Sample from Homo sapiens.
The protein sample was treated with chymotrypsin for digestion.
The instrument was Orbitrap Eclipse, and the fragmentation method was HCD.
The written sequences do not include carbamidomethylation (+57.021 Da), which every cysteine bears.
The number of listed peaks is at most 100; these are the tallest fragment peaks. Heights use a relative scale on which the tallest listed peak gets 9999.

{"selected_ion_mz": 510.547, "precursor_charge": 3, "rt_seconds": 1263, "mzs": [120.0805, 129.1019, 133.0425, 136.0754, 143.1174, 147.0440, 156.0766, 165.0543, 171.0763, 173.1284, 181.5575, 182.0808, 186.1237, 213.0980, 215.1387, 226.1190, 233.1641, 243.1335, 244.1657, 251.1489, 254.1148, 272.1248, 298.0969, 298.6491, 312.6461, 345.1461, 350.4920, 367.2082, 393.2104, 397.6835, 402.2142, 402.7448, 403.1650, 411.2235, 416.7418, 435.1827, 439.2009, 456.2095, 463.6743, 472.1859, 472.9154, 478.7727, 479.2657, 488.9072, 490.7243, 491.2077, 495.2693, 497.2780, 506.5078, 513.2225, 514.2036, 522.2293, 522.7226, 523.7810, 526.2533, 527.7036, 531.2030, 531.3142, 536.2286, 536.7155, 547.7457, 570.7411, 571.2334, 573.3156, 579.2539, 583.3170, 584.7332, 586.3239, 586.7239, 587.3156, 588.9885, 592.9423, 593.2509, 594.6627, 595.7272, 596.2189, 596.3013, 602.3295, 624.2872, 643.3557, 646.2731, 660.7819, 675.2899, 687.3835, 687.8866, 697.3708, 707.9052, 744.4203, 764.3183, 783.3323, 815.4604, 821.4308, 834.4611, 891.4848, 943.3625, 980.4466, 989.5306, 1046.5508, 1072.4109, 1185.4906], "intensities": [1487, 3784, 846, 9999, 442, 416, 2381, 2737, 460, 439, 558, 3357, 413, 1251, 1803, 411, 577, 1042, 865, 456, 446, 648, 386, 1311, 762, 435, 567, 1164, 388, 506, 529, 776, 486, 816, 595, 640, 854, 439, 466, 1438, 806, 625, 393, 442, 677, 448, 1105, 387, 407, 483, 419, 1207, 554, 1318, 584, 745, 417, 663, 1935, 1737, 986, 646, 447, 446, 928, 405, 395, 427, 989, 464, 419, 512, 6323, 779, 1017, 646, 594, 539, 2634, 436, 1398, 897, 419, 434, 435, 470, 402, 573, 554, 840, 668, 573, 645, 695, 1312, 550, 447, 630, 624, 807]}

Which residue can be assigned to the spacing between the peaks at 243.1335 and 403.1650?
With a residue mass of 160.0306, cysteine (C) with carbamidomethylation matches the gap of 160.0315.

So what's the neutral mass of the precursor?
With 1.00728 as the proton mass, (m/z − 1.00728) × 3 = 1528.619 Da.

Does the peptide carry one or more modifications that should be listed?
No.

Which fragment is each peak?
182.0808 y1 +Y, 345.1461 y2 +Y, 243.1335 b2 +IE, 403.1650 b3 +C, 456.2095 b8^2+, 536.2286 b9^2+ +C, 1185.4906 b10 +N, 593.2509 b10^2+, 527.7036 b9-NH3^2+, 584.7332 b10-NH3^2+, 215.1387 a2, 133.0425 imm C(cam), 136.0754 imm Y

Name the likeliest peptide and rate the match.
IECHGRGTCNYY
Chance of being right: 98%

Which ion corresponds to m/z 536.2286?
The annotation at m/z 536.2286 is b9^2+, which stands for the first 9 residues (IECHGRGTC), charge 2+.

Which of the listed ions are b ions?
b2, b3, b8, b9 and b10.

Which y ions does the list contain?
y1 and y2.